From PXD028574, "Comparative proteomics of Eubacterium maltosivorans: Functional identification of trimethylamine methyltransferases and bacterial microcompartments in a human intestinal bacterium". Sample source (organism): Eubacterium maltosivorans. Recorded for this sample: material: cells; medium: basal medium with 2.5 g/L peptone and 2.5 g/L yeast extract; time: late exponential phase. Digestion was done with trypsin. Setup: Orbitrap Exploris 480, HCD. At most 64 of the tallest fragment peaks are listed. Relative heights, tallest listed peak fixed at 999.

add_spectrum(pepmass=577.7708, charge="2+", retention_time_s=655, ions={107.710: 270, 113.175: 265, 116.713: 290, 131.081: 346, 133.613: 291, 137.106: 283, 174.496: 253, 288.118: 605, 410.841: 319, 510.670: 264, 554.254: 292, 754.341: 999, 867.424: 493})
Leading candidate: SAEIAEDTYR
Probability: 0.90
Modified residues: none; Matched intensity: 55%; Species: Eubacterium maltosivorans; Precursor neutral mass: 1153.527 Da; Order not fixed by the main ion series: S1-E3, A5-E6, D7-R10
Matched peaks:
- 554.25: y4
- 754.34: y6
- 867.42: y7
- 288.12: b3
- 131.08: a2